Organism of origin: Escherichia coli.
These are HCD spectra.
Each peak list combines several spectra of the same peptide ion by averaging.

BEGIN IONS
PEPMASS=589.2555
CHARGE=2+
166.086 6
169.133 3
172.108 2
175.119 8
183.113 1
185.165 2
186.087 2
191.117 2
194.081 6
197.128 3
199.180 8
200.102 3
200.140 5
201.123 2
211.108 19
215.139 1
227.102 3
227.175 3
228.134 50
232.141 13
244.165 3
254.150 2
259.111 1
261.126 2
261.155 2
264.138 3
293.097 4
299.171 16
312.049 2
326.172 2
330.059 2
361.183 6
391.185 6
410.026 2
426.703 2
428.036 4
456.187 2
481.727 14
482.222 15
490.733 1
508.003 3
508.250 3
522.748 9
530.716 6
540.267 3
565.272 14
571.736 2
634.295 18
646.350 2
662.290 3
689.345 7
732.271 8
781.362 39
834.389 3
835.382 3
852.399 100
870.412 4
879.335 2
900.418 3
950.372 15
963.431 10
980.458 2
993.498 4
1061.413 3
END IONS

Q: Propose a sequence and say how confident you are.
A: VQAFS(ph)GFEGR [99%]

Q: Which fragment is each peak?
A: int(QA-CO) 172.11, y1 175.12, int(QA) 200.10, a2 200.14, b2-NH3 211.11, b2 228.13, y2 232.14, b3 299.17, y3 361.18, y7-H3PO4(2+) 391.19, y8-H3PO4(2+) 426.70, y9-H3PO4(2+) 490.73, y4 508.25, y9-H2O(2+) 530.72, precursor-H3PO4(2+) 540.27, y5 565.27, y6-H3PO4 634.30, y6 732.27, y7-H3PO4 781.36, y8-H3PO4 852.40, y7 879.34, y8 950.37, y9-H3PO4 980.46, y9-NH3 1061.41

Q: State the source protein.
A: Transcription termination/antitermination protein NusG (nusG, P0AFG0), residues 12 to 21.

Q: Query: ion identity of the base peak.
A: The ion observed at m/z 852.399 is y8-H3PO4. It represents the last 8 residues (AFSGFEGR), charge 1+ after loss of phosphoric acid.